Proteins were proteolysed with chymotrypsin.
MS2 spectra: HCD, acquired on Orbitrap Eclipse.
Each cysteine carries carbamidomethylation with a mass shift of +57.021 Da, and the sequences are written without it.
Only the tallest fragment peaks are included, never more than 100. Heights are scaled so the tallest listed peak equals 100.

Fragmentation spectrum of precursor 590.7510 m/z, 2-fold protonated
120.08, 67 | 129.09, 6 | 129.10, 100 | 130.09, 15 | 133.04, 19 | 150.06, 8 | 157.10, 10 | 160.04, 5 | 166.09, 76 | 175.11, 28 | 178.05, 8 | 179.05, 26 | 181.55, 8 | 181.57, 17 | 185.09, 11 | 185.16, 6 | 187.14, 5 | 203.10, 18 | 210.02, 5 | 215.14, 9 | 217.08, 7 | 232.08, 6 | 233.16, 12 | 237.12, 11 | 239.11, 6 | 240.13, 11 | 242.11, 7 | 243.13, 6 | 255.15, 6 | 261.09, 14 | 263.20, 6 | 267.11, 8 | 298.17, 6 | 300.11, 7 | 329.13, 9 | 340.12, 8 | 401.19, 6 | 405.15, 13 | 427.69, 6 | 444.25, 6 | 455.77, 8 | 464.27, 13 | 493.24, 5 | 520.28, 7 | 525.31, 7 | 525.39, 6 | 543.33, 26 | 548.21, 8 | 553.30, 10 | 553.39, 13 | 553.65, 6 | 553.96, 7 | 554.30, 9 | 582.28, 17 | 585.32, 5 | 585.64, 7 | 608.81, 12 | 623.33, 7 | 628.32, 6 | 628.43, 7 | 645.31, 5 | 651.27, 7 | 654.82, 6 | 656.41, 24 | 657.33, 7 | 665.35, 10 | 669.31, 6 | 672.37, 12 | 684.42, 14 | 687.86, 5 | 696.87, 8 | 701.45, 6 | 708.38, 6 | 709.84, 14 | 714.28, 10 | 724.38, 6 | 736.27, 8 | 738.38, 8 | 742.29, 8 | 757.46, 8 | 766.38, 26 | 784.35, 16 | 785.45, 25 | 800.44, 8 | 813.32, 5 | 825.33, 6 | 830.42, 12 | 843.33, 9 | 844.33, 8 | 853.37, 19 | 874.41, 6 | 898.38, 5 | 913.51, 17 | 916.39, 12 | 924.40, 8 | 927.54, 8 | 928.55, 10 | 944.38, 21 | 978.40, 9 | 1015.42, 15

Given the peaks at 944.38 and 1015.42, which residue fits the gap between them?
The separation is 71.04, consistent with alanine (A) at residue mass 71.04.

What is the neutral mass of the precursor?
Result 1179.487 Da; calc: (m/z − 1.00728) × 2.

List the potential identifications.
#1 TTLEHSDCAF, 0.99

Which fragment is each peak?
120.08 immonium F; 133.04 immonium C(cam); 166.09 y1; 175.11 a2; 185.09 b2-H2O; 203.10 b2; 237.12 y2; 298.17 b3-H2O; 340.12 internal-HSD; 554.30 a5; 582.28 b5; 669.31 b6; 736.27 y6; 784.35 b7; 944.38 b8; 978.40 y8; 1015.42 b9

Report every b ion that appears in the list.
b2, b5, b6, b7, b8 and b9.

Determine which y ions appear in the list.
y1, y2, y6 and y8.

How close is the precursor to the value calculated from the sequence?
By calculation the m/z is 590.7506, which means an error of +0.7 ppm.